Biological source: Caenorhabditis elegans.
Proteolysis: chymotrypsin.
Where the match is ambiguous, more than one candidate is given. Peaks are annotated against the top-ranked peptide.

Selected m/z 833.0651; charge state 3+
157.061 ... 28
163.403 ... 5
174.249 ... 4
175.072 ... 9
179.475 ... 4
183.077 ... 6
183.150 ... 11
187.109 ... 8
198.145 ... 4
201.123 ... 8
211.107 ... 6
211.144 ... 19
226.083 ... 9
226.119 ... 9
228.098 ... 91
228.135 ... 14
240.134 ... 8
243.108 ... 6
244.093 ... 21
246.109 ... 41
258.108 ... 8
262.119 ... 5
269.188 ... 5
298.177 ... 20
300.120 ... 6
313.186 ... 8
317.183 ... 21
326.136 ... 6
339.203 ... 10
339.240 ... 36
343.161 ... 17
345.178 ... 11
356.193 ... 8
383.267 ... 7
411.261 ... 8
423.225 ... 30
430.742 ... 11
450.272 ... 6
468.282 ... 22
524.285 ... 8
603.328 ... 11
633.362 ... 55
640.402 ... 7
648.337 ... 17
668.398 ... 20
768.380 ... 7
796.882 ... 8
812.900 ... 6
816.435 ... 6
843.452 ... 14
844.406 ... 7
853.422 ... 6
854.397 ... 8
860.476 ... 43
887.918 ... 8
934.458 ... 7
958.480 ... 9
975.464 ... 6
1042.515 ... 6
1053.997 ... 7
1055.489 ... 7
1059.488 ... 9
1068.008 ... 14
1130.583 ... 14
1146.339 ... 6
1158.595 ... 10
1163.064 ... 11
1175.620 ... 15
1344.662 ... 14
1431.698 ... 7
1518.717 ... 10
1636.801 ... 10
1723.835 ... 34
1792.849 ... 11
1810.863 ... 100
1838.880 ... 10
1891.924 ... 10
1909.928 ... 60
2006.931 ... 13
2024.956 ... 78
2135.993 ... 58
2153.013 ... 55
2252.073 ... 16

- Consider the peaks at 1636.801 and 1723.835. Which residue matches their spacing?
  Gap of 87.034 observed, consistent with residue mass 87.032 for serine (S).

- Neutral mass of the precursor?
  Multiplying (m/z − 1.00728) by 3 gives a neutral mass of 2496.173 Da.

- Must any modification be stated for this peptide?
  None to report.

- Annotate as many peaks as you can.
  m/z 603.328: y4+
m/z 860.476: y6+
m/z 430.742: y6++
m/z 1175.620: y9+
m/z 768.380: y13++
m/z 1636.801: y14+
m/z 1723.835: y15+
m/z 1810.863: y16+
m/z 1909.928: y17+
m/z 2024.956: y18+
m/z 2153.013: y19+
m/z 2252.073: y20+
m/z 175.072: b2+
m/z 246.109: b3+
m/z 345.178: b4+
m/z 843.452: y6-NH3+
m/z 958.480: y7-NH3+
m/z 1158.595: y9-NH3+
m/z 1344.662: y11-NH3+
m/z 1431.698: y12-NH3+
m/z 1518.717: y13-NH3+
m/z 1792.849: y16-H2O+
m/z 1891.924: y17-H2O+
m/z 2006.931: y18-H2O+
m/z 2135.993: y19-NH3+
m/z 1068.008: y19-H2O++
m/z 157.061: b2-H2O+
m/z 228.098: b3-H2O+
m/z 317.183: a4+
m/z 187.109: internal-VS
m/z 201.123: internal-SI
m/z 228.135: internal-VQ
m/z 244.093: internal-QD
m/z 343.161: internal-VQD

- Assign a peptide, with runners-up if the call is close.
  SSAVQDVSSTSSGESIDTRRELW
Est. probability: 99%
Other possibilities: none found

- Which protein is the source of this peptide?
  Large ribosomal subunit protein uL4m (mrpl-4, O17005), residues 16 to 38.

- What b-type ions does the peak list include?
  b2, b3 and b4.

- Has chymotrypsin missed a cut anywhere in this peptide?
  1 missed, following L22.